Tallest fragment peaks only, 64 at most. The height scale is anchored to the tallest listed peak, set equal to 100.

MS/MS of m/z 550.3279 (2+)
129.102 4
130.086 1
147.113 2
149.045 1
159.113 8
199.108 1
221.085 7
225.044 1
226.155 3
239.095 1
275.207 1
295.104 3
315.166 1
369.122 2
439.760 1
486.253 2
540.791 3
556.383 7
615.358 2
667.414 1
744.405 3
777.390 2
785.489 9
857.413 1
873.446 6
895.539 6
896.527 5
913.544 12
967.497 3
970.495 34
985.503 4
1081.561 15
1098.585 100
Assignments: 147.113 (y1), 275.207 (y2), 556.383 (y5), 785.489 (y7), 913.544 (y8), 315.166 (b3), 129.102 (y1-H2O), 130.086 (y1-NH3), 667.414 (y6-NH3), 895.539 (y8-H2O), 896.527 (y8-NH3), 159.113 (a2)
Best hit: SVQTQPAIKK
How sure: 0.99
PTMs: none; Elemental formula: C48H86N14O15; Theoretical neutral mass: 1098.6397 Da; Precursor error: +1.4 ppm; Share of listed intensity explained: 23%; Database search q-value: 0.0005; Protein match: BRCA1-associated RING domain protein 1 (BARD1, Q99728); Observed mass: 1098.641 Da; Order taken from the database: S1-V2, T4-Q5, P6-I8
Likely co-fragmented peptide: KPEEQRQAL, charge 2, m/z 549.80; its peaks: 226.155 (b2), 615.358 (y5), 744.405 (y6), 873.446 (y7), 967.497 (b8), 970.495 (y8)

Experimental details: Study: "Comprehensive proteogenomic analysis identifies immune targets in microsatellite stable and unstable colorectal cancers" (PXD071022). The specimen is from Homo sapiens. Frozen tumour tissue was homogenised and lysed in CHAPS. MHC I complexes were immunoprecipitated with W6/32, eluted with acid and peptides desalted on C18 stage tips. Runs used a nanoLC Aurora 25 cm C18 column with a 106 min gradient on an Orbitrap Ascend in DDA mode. The sample: material: primary tumor tissue (colon); clinical group: gastrointestinal stromal tumor; extract: HLA class I peptides (W6/32 immunoprecipitation). These peptides were analyzed without prior protease digestion. Data acquired on Orbitrap Ascend.